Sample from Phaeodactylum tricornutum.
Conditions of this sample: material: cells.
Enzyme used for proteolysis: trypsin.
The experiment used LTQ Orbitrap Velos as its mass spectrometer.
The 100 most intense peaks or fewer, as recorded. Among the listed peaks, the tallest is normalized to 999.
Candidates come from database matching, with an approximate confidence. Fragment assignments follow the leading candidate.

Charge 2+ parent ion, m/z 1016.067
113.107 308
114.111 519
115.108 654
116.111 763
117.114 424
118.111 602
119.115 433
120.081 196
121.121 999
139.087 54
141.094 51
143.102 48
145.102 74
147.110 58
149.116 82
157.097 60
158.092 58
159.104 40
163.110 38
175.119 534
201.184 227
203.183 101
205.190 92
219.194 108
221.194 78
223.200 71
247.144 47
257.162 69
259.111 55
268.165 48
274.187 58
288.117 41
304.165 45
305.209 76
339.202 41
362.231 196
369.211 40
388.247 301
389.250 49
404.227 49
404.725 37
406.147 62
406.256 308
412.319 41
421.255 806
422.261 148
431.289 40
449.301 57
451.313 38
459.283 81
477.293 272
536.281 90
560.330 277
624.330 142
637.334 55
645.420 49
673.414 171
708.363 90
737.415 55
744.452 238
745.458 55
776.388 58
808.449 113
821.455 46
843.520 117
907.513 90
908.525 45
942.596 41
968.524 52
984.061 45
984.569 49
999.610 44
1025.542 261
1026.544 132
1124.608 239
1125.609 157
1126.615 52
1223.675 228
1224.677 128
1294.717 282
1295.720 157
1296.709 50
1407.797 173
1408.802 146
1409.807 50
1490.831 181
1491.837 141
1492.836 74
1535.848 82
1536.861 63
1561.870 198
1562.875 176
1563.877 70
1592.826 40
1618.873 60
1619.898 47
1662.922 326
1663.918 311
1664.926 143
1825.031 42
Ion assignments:
175.119: y(1) +R
274.187: y(2) +V
421.255: y(3) +F
536.281: y(4) +D
637.334: y(5) +T
708.363: y(6) +A
821.455: y(7) +I
968.524: y(8) +F
1025.542: y(9) +G
1124.608: y(10) +V
1223.675: y(11) +V
1294.717: y(12) +A
1407.797: y(13) +L
406.256: b(1) +(+304.21)-T
477.293: b(2) +A
624.330: b(3) +M(+15.99)
737.415: b(4) +L
808.449: b(5) +A
907.513: b(6) +V
158.092: y(1)-NH3
257.162: y(2)-NH3
404.227: y(3)-NH3
1490.831: y(14)-CH4SO
1561.870: y(15)-CH4SO
459.283: b(2)-H2O
560.330: b(3)-CH4SO
673.414: b(4)-CH4SO
744.452: b(5)-CH4SO
843.520: b(6)-CH4SO
942.596: b(7)-CH4SO
999.610: b(8)-CH4SO
449.301: a(2)
984.061: p-CH4SO^2+
157.097: internal-VG
247.144: internal-FV
288.117: internal-ATD
304.165: internal-VGF
113.107: reporter ion
114.111: reporter ion
115.108: reporter ion
116.111: reporter ion
117.114: reporter ion
118.111: reporter ion
119.115: reporter ion
121.121: reporter ion
422.261: y(3) isotope
745.458: b(5)-CH4SO isotope
984.569: p-CH4SO^2+ isotope
1026.544: y(9) isotope
1125.609: y(10) isotope
1126.615: y(10) 2nd isotope
1224.677: y(11) isotope
1295.720: y(12) isotope
1408.802: y(13) isotope
1409.807: y(13) 2nd isotope
1491.837: y(14)-CH4SO isotope
1492.836: y(14)-CH4SO 2nd isotope
1562.875: y(15)-CH4SO isotope
1563.877: y(15)-CH4SO 2nd isotope
Proposed sequence: (+304.21)-TAM(+15.99)LAVVGFIATDFVR [secure]
Formula: C86[13C]7H151N22[15N]O25S; Theoretical neutral mass: 2030.1177 Da; Share of listed intensity explained: 77%; Cleavages seen: 15 of 15; From protein: Protein fucoxanthin chlorophyll a/c protein (PTTT1_LOCUS15975, A0A8J9X5E0); Location: 76-91; Organism: Phaeodactylum tricornutum; Precursor neutral mass: 2030.119 Da; Residues the ladder does not order: none